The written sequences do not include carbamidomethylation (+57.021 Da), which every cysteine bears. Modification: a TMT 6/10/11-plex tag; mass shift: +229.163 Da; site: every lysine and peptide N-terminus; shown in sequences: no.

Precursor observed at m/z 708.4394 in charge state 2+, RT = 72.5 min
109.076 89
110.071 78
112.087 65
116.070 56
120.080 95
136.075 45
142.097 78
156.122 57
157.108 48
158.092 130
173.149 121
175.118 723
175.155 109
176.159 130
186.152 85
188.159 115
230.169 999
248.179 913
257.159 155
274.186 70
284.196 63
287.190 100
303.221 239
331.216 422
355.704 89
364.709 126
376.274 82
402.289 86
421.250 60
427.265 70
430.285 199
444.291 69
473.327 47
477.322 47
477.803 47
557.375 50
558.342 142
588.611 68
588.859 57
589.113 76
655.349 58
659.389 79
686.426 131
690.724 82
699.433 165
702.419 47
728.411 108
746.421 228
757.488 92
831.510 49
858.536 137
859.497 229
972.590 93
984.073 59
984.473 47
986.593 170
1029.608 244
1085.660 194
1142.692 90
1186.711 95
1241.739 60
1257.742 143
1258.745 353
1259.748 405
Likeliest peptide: TVQTSLLGLVR (prob. 99%)
Modifications: only the fixed ones
Precursor error: -4.8 ppm
Cleavages seen: 10 of 10
Protein: Neurobeachin-like protein 2 (Nbeal2, Q6ZQA0)
Species: Mus musculus
Observed mass: 1414.864 Da
Stretches of unproven order: none
Annotated peaks: 230.169 [intact tag]; 175.118 [y1]; 331.216 [b1]; 1029.608 [b8]; 303.221 [a1]; 859.497 [b6]; 746.421 [b5]; 430.285 [b2]; 1085.660 [y10]; 986.593 [y9]; 699.433 [prec-H2O++]; 257.159 [y2-NH3]; 558.342 [b3]; 858.536 [y8]; 158.092 [y1-NH3]; 728.411 [b5-H2O]; 972.590 [b7]; 757.488 [y7]; 1142.692 [b9]; 402.289 [a2]; 659.389 [b4]; 427.265 [y4-NH3]; 274.186 [y2]; 444.291 [y4]; 112.087 [imm(R-NH3)]; 284.196 [internal LLG]; 557.375 [y5]; 831.510 [a6]; 157.108 [y1-H2O]

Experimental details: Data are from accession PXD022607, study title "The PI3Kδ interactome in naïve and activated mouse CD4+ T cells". The biological source of the sample is Mus musculus. Experimental condition: material: CD4+ T cell blasts; extract: streptavidin affinity purification; mixed: p110δ-AviTag vs control pull-down, unstimulated vs TCR-stimulated. Digestion: trypsin. Spectra were recorded on Q Exactive Plus using HCD fragmentation.